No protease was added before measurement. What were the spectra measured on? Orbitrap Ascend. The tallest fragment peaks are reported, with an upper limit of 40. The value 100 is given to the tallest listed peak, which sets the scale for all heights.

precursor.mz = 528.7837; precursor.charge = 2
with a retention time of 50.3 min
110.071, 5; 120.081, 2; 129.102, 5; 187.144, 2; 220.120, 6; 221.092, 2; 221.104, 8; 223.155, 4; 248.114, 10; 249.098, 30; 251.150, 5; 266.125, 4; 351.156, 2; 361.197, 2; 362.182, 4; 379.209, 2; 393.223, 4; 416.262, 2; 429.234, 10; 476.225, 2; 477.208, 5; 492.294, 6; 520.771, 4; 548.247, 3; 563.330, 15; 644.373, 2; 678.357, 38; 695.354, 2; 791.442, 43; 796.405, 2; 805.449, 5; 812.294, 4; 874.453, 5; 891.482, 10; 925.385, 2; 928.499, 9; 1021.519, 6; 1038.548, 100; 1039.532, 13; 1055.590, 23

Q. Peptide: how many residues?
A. The peptide is 9 residues long.

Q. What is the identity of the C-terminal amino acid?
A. Phenylalanine, F.

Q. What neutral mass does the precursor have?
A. It is 1055.553 Da, since (m/z − 1.00728) × 2 gives that value.

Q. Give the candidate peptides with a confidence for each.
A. QHIDAVARF
Confidence in the match: 99%
Competing matches: none close

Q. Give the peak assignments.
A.
m/z 110.071: immonium H
m/z 120.081: immonium F
m/z 223.155: int(HI-CO)
m/z 248.114: b2-H2O
m/z 249.098: b2-NH3
m/z 251.150: int(HI)
m/z 266.125: b2
m/z 361.197: b3-H2O
m/z 362.182: b3-NH3
m/z 379.209: b3
m/z 393.223: y3
m/z 476.225: b4-H2O
m/z 477.208: b4-NH3
m/z 492.294: y4
m/z 548.247: b5-NH3
m/z 563.330: y5
m/z 678.357: y6
m/z 791.442: y7
m/z 874.453: b8-NH3
m/z 891.482: b8
m/z 928.499: y8

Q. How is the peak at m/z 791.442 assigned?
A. The peak at m/z 791.442 is assigned to y7, which represents the last 7 residues (IDAVARF), charge 1+.

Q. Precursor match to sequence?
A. m/z (calc) = 528.7829; error = +1.5 ppm.